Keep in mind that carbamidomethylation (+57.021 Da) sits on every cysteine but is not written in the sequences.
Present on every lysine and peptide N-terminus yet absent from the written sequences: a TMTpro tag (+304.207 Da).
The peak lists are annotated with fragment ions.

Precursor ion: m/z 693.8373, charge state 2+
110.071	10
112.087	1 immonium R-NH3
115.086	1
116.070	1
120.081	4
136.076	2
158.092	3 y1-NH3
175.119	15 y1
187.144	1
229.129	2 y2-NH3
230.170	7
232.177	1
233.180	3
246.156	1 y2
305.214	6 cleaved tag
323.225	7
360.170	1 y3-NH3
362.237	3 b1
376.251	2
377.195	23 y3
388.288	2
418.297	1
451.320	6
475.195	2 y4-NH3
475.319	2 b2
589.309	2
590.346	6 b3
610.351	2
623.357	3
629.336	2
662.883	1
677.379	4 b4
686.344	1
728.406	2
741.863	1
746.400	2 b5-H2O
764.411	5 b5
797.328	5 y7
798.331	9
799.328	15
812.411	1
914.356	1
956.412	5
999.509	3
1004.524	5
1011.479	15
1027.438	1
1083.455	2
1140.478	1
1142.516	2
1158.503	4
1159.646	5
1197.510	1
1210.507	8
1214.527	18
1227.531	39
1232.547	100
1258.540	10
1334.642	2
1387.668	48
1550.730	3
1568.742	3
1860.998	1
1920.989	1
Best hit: GLN[Deamidated]SSMDMAR (0.99)
Modifications: deamidation on N3; Elemental formula: C49[13C]7H96N14[15N]2O20S2; Theoretical neutral mass: 1385.6604 Da; Error: -0.2 ppm; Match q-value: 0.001; Protein match: Ras/Rap GTPase-activating protein SynGAP (Syngap1, Q9QUH6); Taxon: Rattus norvegicus

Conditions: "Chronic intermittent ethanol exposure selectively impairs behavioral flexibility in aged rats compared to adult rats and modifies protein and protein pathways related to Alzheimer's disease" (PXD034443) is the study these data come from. Organism of origin: Rattus norvegicus. Conditions of this sample: material: hippocampus; time: young adult (8 weeks old at start); tmt mix: ethanol gavage and water gavage rats; fraction: 18. Proteins were digested with trypsin. Mass spectrometer used: Q Exactive HF.